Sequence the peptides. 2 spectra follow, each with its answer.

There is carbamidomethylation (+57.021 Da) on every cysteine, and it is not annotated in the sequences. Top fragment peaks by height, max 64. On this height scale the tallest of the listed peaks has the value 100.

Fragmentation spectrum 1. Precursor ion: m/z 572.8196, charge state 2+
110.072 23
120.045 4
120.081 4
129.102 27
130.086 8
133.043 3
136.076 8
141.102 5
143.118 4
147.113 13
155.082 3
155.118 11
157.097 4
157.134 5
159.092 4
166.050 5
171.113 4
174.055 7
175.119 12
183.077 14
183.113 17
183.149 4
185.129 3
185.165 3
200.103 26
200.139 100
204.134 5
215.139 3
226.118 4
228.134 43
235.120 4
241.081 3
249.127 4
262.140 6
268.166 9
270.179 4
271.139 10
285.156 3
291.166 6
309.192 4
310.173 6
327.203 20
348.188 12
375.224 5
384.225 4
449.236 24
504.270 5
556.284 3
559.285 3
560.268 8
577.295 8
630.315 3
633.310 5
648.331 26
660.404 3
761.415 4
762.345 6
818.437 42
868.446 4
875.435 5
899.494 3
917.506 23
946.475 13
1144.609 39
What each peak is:
* 147.11 = y1
* 204.13 = y2
* 291.17 = y3
* 348.19 = y4
* 449.24 = y5
* 577.30 = y6
* 648.33 = y7
* 761.42 = y8
* 818.44 = y9
* 917.51 = y10
* 228.13 = b2
* 327.20 = b3
* 384.23 = b4
* 129.10 = y1-18
* 130.09 = y1-17
* 559.29 = y6-18
* 560.27 = y6-17
* 630.32 = y7-18
* 899.49 = y10-18
* 309.19 = b3-18
* 310.17 = b3-17
* 200.14 = a2
* 143.12 = int GI-28
* 157.10 = int VG
* 157.13 = int IA-28
* 171.11 = int GI
* 185.13 = int IA
* 200.10 = int AQ
* 270.18 = int LVG
Proposed peptide: NLVGIAQTGSGK - 99%
Formula: C48H85N15O17 | Precursor error: -0.1 ppm | Backbone bonds with an ion: 10 of 11

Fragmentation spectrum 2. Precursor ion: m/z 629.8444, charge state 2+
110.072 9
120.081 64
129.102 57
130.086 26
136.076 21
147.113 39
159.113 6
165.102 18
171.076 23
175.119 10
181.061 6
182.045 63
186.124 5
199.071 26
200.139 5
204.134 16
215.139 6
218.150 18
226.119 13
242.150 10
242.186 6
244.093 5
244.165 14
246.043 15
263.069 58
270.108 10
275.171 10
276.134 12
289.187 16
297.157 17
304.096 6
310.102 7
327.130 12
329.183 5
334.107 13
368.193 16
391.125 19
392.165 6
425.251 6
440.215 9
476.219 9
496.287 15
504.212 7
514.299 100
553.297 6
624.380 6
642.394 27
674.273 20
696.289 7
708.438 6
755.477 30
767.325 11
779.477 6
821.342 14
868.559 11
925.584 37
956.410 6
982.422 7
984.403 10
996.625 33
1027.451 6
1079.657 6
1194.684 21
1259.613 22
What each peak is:
* 147.11 = y1
* 218.15 = y2
* 289.19 = y3
* 514.30 = y5
* 642.39 = y6
* 755.48 = y7
* 868.56 = y8
* 925.58 = y9
* 996.63 = y10
* 263.07 = b2
* 334.11 = b3
* 391.13 = b4
* 504.21 = b5
* 129.10 = y1-18
* 130.09 = y1-17
* 200.14 = y2-18
* 1079.66 = y11-64
* 199.07 = b2-64
* 270.11 = b3-64
* 327.13 = b4-64
* 440.22 = b5-64
* 553.30 = b6-64
* 476.22 = a5
* 242.15 = int AGL
* 297.16 = int PQA
* 368.19 = int PQAA
* 425.25 = int KPQA
Proposed peptide: DM[+15.9949]AGLLKPQAAK - 99%
Formula: C54H95N15O17S | Precursor error: -0.7 ppm | Backbone bonds with an ion: 9 of 11

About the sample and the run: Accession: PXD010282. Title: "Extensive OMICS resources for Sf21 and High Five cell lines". Species listed for the study: Spodoptera frugiperda and Trichoplusia ni. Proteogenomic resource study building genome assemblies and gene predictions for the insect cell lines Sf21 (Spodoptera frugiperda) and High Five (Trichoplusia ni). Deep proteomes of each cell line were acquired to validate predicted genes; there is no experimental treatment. The protein sample was treated with trypsin for digestion. Note that fragments of known charge are reported as if singly charged.